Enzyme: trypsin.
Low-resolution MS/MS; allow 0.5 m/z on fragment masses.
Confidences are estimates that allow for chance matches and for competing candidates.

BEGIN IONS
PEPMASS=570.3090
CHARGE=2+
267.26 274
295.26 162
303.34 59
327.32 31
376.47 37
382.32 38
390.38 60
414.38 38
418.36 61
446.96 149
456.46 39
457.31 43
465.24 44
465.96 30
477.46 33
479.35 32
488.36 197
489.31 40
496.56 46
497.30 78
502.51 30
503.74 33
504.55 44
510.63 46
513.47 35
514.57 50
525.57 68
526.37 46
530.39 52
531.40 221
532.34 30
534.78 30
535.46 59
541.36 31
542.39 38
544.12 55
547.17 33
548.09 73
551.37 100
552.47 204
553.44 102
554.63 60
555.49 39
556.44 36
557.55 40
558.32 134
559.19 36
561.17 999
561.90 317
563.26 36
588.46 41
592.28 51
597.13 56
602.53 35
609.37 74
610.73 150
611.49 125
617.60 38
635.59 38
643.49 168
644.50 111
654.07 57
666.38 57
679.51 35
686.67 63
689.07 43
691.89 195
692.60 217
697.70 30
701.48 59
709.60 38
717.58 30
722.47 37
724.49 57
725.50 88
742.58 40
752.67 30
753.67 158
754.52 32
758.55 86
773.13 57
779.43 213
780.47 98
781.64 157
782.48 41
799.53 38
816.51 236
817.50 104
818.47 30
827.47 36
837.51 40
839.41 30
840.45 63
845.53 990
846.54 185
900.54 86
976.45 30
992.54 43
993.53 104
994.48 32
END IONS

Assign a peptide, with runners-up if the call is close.
FFSNILDGVK (prob. 99%)

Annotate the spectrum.
y3: 303.34
y4: 418.36
y5: 531.40
y6: 644.50
y7: 758.55
y8: 845.53
y9: 992.54
b2: 295.26
b3: 382.32
b5: 609.37
b6: 722.47
b7: 837.51
b9: 993.53
b4-NH3: 479.35
a2: 267.26
parent-H2O²⁺: 561.17
y5 13C: 532.34
y8 13C: 846.54
b9 13C: 994.48

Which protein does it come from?
DOCKER domain-containing protein (A0A8W8LRY4), residues 241 to 250; number of other genes with the same peptide: 1.

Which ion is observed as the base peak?
The peak at m/z 561.17 is parent-H2O²⁺: the whole peptide after loss of water.